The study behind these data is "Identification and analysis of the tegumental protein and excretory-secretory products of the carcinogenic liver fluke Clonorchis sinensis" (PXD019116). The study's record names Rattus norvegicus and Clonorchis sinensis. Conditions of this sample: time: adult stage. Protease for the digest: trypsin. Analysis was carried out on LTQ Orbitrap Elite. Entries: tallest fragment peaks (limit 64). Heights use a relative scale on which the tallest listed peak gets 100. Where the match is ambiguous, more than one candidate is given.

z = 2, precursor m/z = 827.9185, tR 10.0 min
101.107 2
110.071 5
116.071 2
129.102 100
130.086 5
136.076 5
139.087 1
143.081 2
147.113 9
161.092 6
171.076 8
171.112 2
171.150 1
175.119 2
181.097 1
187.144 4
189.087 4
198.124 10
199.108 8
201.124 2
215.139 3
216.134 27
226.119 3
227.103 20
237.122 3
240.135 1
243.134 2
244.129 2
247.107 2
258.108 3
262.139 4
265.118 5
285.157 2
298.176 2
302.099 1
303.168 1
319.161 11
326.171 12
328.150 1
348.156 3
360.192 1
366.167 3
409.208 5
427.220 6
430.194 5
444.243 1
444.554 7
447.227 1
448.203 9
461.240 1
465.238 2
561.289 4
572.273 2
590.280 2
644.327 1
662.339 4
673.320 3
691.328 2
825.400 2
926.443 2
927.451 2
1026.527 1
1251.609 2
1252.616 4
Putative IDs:
1. TSSKPEVTYTIEGDK	0.99
Modified residues: none; Formula: C71H115N17O28; Calculated monoisotopic mass: 1653.8097 Da; Precursor error: +7.7 ppm; Intensity explained: 62%; Backbone bonds with an ion: 10 of 14; Source protein: Fatty acid-binding protein type 3 (CSKR_203997, A0A8T1MT34); Protein positions: 34-48; Organism: Clonorchis sinensis; Measured neutral mass: 1653.822 Da; Stretches of unproven order: T1-S2, S3-K4, P5-V7
Identified fragments:
y1	147.113
y2	262.139
y3	319.161
y4	448.203
y5	561.289
y6	662.339
y7	825.400
y8	926.443
y11	1251.609
b2	189.087
y1-H2O	129.102
y1-NH3	130.086
y2-H2O	244.129
y4-H2O	430.194
y6-H2O	644.327
b2-H2O	171.076
b3-H2O	258.108
a2	161.092
internal SSK-H2O	285.157
internal EGD	302.099
internal SSK	303.168
internal PEV	326.171
internal TYT-H2O	348.156
internal TYT	366.167
internal PEVT	427.220
internal PEVTY	590.280
internal PEVTYT	691.328
immonium K	101.107
immonium Y	136.076
y8 isotope	927.451